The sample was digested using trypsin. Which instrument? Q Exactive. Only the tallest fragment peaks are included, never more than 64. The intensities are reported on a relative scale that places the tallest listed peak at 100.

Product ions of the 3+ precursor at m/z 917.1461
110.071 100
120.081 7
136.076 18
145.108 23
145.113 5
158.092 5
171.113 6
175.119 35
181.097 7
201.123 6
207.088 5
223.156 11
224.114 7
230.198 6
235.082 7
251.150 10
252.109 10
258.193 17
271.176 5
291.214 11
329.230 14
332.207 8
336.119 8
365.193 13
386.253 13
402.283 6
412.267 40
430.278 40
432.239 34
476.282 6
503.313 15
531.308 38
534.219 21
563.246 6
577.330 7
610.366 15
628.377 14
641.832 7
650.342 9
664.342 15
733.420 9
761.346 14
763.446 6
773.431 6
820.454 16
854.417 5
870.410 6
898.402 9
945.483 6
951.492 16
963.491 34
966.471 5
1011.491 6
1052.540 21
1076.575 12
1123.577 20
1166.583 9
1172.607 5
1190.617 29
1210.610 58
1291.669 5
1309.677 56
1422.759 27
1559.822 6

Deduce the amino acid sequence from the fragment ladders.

Precursor: m/z 917.1461; charge: 3+; neutral mass: 2748.416 Da.

The y ions, taken from the C-terminus, build up from water plus a proton (19.018):
y1 175.119: +156.101 = R
y? 476.282: +301.163 = an open gap
y? 577.330: +101.048 = T
y? 733.420: +156.090 = perhaps R, or G + V (order unknown)
y? 820.454: +87.034 = S
y? 951.492: +131.038 = M
y? 1052.540: +101.048 = T
y? 1123.577: +71.037 = A
y? 1210.610: +87.033 = S
y? 1309.677: +99.067 = V
y? 1422.759: +113.082 = L/I
y? 1559.822: +137.063 = H
How far from the last y ion to MH+? 1189.60 = an open gap

b series, read from the N-terminus, starting from a proton (1.007):
b1 258.193: +257.186 = L/I with the terminal +144.10
b2 329.230: +71.037 = A
b3 430.278: +101.048 = T
b5 628.377: +198.099 = perhaps P + T (order unknown)
b? 963.491: +335.114 = an open gap
b? 1076.575: +113.084 = L/I
b? 1190.617: +114.042 = N

Combined: (itraq4)-LAT[198.099 Da][335.114 Da]LNHLVSATMS[156.090 Da]T[301.163 Da]R. These steps give only the mass of each gap. Each L may be isoleucine.

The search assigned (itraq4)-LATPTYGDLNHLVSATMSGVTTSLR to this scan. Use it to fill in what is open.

- PT: calculated 198.100, observed 198.099
- YGD: calculated 335.112, observed 335.114
- GV: calculated 156.090, observed 156.090
- TSL: calculated 301.164, observed 301.163
Calculated mass 2748.424 Da; observed 2748.416 Da.

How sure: almost certain, 99%
Peaks accounted for: 110.071 [imm H] | 136.076 [imm Y] | 145.108 [whole tag] | 158.092 [y1-NH3] | 175.119 [y1] | 201.123 [int(VT)] | 223.156 [int(HL-CO)] | 224.114 [int(NH-CO)] | 230.198 [a1] | 251.150 [int(HL)] | 252.109 [int(NH)] | 258.193 [b1] | 271.176 [y2-NH3] | 329.230 [b2] | 336.119 [int(YGD)] | 365.193 [int(LNH)] | 402.283 [a3] | 412.267 [b3-H2O] | 430.278 [b3] | 476.282 [y4] | 534.219 [int(PTYGD)] | 577.330 [y5] | 610.366 [b5-H2O] | 628.377 [b5] | 664.342 [b11(2+)] | 733.420 [y7] | 773.431 [b6-H2O] | 820.454 [y8] | 945.483 [b8-H2O] | 951.492 [y9] | 963.491 [b8] | 1052.540 [y10] | 1076.575 [b9] | 1123.577 [y11] | 1172.607 [b10-H2O] | 1190.617 [b10] | 1210.610 [y12] | 1291.669 [y13-H2O] | 1309.677 [y13] | 1422.759 [y14] | 1559.822 [y15]